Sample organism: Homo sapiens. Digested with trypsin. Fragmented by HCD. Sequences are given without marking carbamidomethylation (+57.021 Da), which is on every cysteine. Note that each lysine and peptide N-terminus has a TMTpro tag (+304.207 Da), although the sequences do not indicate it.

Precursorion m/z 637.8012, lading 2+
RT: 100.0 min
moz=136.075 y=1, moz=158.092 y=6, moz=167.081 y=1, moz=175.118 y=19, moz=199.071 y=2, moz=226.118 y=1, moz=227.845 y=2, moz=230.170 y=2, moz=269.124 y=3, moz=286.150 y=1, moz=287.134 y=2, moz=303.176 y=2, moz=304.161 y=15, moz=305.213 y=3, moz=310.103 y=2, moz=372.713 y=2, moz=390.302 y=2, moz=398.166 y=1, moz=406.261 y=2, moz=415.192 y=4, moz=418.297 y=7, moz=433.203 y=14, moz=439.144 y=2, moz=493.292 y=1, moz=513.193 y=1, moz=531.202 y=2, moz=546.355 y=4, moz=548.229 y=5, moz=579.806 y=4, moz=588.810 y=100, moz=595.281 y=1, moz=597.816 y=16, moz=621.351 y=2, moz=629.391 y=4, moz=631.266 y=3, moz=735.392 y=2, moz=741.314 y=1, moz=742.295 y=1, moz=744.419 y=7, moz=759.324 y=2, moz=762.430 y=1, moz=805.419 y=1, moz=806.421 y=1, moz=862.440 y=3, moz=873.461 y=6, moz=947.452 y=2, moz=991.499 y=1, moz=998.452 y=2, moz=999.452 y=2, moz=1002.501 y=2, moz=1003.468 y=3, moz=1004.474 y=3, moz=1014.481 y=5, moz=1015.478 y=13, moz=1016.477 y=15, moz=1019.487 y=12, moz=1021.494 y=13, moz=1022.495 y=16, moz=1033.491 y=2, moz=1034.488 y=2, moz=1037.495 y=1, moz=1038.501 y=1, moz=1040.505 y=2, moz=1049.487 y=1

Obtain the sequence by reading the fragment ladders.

The precursor's neutral mass is 1273.588 Da, given m/z 637.8012 and charge 2+.

Here is the y series, read from the C-terminus and starting from water plus a proton (19.018):
y1 175.118: +156.100 = R
y2 304.161: +129.043 = E
y3 433.203: +129.042 = E
y4 548.229: +115.026 = D
Going from the last y ion to the whole peptide (MH+): 726.37 = an unresolved gap

b fragments, read from the N-terminus, starting with one proton (1.007):
b1 418.297: +417.290 = L/I with the terminal +304.21
b2 546.355: +128.058 = Q

The complement of y 548.229 lies 181.02 from b 546.355: T(+79.97)

The matching sequence is LQT[+79.9663]DEER, which has a calculated mass of 1273.588 Da. Caveat: nothing in these steps tells L from I.

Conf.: 0.99
Annotation: [(175.118, "y1"), (304.161, "y2"), (433.203, "y3"), (548.229, "y4"), (418.297, "b1"), (546.355, "b2"), (158.092, "y1-NH3"), (286.150, "y2-H2O"), (287.134, "y2-NH3"), (415.192, "y3-H2O"), (531.202, "y4-NH3"), (631.266, "y5-H3PO4"), (759.324, "y6-H3PO4"), (629.391, "b3-H3PO4"), (744.419, "b4-H3PO4"), (873.461, "b5-H3PO4"), (1002.501, "b6-H3PO4"), (390.302, "a1"), (588.810, "p-H3PO4(2+)"), (305.213, "tag ion")]